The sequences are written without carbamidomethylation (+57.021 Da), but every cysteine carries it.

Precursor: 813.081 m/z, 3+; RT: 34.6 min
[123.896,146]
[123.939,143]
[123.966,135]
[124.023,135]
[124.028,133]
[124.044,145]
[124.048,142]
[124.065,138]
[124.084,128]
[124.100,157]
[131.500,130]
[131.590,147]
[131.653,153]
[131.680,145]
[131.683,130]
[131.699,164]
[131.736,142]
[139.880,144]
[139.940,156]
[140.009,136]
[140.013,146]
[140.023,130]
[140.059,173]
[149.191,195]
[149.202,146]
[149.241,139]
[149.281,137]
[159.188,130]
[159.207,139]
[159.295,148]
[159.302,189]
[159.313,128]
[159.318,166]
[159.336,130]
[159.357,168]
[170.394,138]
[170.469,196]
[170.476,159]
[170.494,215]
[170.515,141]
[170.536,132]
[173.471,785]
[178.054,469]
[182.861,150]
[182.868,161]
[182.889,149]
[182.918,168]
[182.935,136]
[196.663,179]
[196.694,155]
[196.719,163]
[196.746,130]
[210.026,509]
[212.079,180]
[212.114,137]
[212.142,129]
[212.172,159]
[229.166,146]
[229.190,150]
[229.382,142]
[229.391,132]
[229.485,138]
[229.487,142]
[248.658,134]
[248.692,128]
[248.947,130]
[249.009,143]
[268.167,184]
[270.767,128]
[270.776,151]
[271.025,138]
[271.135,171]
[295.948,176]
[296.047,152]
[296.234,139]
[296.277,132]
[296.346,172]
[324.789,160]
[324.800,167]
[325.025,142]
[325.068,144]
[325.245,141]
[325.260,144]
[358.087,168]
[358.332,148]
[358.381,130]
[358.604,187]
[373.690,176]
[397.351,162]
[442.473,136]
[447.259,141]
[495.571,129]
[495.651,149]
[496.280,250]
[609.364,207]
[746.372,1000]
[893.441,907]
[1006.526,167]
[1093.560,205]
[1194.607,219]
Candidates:
1) ATITNMGAELGALTSIFPSDAQTK 90%
PTMs: none; Elemental formula: C105H173N27O37S; Intensity explained: 17%; Bond coverage: 6 of 23; Protein's organism: Kuenenia stuttgartiensis; Neutral mass: 2436.221 Da; Order not fixed by the main ion series: A1-L13, P18-D20, A21-K24
Peaks accounted for:
447.259 y4
746.372 y7
373.690 y7²⁺
893.441 y8
1006.526 y9
1093.560 y10
1194.607 y11
268.167 b3-H2O

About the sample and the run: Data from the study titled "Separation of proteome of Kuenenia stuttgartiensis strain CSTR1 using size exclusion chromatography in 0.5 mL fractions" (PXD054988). The sample originates from Candidatus Kuenenia stuttgartensis. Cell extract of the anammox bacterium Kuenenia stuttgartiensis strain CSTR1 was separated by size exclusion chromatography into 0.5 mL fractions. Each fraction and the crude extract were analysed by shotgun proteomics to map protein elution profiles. Conditions of this sample: run type: fraction series; strain: CSTR1; material: cell extract; extract: size exclusion fraction F18 (0.5 mL); fraction: F18. Enzymatic digestion was performed using trypsin. Acquired on Orbitrap Fusion with HCD.